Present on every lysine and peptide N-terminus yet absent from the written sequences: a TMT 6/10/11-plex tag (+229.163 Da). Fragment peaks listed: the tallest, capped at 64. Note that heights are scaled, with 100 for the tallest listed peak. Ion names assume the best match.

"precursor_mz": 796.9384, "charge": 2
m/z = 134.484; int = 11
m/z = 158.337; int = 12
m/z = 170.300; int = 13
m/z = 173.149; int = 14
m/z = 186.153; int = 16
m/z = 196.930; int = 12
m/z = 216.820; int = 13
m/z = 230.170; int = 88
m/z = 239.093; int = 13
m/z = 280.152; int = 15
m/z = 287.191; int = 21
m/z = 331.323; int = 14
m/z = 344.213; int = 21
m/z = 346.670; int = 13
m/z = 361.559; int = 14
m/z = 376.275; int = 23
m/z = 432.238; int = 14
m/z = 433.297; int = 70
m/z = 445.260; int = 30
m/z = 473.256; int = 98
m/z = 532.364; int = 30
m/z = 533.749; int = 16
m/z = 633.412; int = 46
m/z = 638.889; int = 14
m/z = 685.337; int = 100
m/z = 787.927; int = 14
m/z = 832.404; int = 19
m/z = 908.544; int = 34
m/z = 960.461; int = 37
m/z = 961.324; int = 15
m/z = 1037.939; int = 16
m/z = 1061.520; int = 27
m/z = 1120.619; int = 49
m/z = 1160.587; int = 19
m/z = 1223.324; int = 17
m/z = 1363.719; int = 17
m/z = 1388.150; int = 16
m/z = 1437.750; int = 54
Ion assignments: 230.170: cleaved tag | 287.191: b1 | 344.213: b2 | 376.275: y1 | 433.297: y2 | 445.260: a3 | 473.256: b3 | 532.364: y3 | 633.412: y4 | 685.337: b5 | 787.927: p-H2O²⁺ | 832.404: b6 | 908.544: y6 | 960.461: b7 | 1120.619: y8 | 1160.587: b9
First choice: GGEPDFQTVGK, 0.99
Matched intensity: 66%
Cleavages seen: 9 of 10
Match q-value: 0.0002
Protein's organism: Canis lupus
Order not shown by the fragments: P4-D5

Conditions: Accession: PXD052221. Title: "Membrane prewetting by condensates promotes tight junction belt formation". organism=Canis lupus familiaris. Conditions of this sample: strain: MDCK-II. Protein cleavage by trypsin. Instrument: Orbitrap Fusion Lumos.